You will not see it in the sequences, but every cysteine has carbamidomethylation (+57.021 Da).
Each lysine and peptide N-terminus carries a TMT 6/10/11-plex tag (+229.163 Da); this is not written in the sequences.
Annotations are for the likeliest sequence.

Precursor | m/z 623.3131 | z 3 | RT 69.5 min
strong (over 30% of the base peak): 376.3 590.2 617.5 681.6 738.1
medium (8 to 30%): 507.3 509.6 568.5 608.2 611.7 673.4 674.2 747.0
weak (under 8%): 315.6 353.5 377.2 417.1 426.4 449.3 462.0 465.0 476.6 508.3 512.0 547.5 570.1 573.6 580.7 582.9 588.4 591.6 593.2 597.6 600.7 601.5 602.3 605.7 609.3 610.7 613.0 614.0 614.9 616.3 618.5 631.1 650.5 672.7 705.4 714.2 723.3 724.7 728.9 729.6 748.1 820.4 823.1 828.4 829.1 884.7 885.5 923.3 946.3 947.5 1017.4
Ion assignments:
376.3 → y1 +K
507.3 → y2 +M
608.2 → y3 +T
723.3 → y4 +D
602.3 → b3 +GEW
946.3 → b6 +QSE
1017.4 → b7 +A
509.6 → b7²⁺
681.6 → b10²⁺ +QDT
747.0 → b11²⁺ +M
590.2 → y3-H2O
738.1 → b11-H2O²⁺
617.5 → precursor-H2O³⁺
377.2 → y1 M+1
508.3 → y2 M+1
609.3 → y3 M+1
Putative peptide: GEWQSEAQDTMK
Match probability: 99%
Modified residues: only the fixed ones | Formula: C74[13C]8H128N18[15N]2O27S | Calculated monoisotopic mass: 1866.9188 Da | Bond coverage: 7 of 11 | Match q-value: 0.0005 | Protein match: Gamma-aminobutyric acid type B receptor subunit 1 (Gabbr1, Q9WV18) | Location: 863-874 | Organism: Mus musculus | Stretches of unproven order: G1-W3, Q4-E6

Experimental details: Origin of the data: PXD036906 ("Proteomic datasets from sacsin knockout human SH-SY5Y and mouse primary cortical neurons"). Species sampled: Mus musculus. Protease for the digest: trypsin. Method used for fragmentation: CID. Fragments were measured at unit resolution, so match them within 0.5 m/z.